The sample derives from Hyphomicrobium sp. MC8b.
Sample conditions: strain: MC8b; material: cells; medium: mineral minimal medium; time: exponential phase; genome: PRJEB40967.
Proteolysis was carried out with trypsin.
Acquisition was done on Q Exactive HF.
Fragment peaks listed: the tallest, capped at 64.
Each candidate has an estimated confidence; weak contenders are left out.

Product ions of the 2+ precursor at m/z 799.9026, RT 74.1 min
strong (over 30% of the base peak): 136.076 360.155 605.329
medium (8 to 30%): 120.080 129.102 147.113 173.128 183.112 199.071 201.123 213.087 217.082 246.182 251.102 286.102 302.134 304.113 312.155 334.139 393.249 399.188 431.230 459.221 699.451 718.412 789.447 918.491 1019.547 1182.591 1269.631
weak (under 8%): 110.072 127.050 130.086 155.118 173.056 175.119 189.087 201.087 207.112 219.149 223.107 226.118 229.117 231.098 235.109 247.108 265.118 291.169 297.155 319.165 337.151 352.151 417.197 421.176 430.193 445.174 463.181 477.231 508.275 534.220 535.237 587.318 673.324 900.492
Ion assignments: y1 +K at 147.113, y2 +V at 246.182, y3 +F at 393.249, y4 +D at 508.275, y5 +P at 605.329, y6 +L at 718.412, y7 +A at 789.447, y8 +E at 918.491, y9 +T at 1019.547, y10 +Y at 1182.591, y11 +S at 1269.631, b2 +LS at 201.123, b4 +ES at 417.197, y1-H2O at 129.102, y1-NH3 at 130.086, y5-H2O at 587.318, b2-H2O at 183.112, b3-H2O at 312.155, b4-H2O at 399.188, a2 at 173.128, internal SE-CO at 189.087, internal SE-H2O at 199.071, internal EA at 201.087, internal PD at 213.087, internal SE at 217.082, internal SY-CO at 223.107, internal TE at 231.098, internal YT-H2O at 247.108, internal SY at 251.102, internal YT at 265.118, internal SES-H2O at 286.102, internal TEA at 302.134, internal SES at 304.113, internal SYT-H2O at 334.139, internal SYT at 352.151, internal PDF at 360.155, internal PDFV at 459.221, imm. F at 120.080, imm. Y at 136.076
Candidates: {"LSESYTEALPDFVK": 0.99}
Molecular formula: C73H111N15O25; Mass error: +1.9 ppm; Intensity explained: 86%; Bond coverage: 12 of 13; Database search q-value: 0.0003; Observed mass: 1597.791 Da; Residues the ladder does not order: L1-S2